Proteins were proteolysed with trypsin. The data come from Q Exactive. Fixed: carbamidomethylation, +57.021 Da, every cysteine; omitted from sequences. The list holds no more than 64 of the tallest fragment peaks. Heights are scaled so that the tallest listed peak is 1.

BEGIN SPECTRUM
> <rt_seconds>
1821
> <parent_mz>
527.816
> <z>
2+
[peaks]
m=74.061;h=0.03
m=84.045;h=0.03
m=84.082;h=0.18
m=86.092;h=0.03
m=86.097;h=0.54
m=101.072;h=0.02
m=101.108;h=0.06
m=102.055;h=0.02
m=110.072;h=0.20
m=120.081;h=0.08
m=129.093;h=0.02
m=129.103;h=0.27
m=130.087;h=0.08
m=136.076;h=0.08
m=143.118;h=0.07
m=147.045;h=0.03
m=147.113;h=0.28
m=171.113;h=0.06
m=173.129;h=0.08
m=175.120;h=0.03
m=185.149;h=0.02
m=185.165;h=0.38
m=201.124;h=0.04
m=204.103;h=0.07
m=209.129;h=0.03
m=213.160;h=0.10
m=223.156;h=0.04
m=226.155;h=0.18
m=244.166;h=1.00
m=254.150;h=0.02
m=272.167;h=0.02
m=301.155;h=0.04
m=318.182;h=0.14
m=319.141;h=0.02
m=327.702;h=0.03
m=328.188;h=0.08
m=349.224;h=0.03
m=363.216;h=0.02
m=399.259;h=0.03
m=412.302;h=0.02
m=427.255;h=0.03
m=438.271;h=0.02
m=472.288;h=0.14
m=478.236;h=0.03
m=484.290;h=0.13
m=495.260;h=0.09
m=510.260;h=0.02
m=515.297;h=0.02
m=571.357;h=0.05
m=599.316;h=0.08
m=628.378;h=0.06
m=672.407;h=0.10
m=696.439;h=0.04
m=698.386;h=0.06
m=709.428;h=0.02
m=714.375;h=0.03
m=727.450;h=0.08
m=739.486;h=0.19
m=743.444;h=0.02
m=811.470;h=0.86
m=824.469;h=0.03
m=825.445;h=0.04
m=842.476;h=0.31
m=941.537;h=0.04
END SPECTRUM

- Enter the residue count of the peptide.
  The peptide is 9 residues long.

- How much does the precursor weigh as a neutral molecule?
  1053.617 Da, where the mass equals 2 times (m/z − 1.00728).

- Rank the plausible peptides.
  LVDVLRDPK
Estimated confidence: 0.99
Other contenders: none found

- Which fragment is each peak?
  immonium K-NH3 at 84.08, immonium L/I at 86.10, immonium K at 101.11, y1-H2O at 129.10, y1-NH3 at 130.09, y1 at 147.11, a2 at 185.17, b2 at 213.16, y2-H2O at 226.16, y2 at 244.17, b3 at 328.19, a4 at 399.26, b4 at 427.26, int DVLR at 484.29, y4 at 515.30, y5 at 628.38, b6 at 696.44, y6-H2O at 709.43, y6 at 727.45, b7 at 811.47, y7-H2O at 824.47, y7-NH3 at 825.45, y7 at 842.48, y8 at 941.54

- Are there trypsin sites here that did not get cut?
  1; cleavage was missed after R6.

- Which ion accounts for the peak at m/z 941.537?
  m/z 941.537, ion y8, the last 8 residues (VDVLRDPK), charge 1+.

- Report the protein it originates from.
  coproporphyrinogen oxidase (MDCFG202_LOCUS117588, A0A8H3JSV0, Gibberella zeae), residues 397 to 405 (not unique: other genes encoding it, 1).

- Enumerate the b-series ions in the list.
  b2, b3, b4, b6 and b7.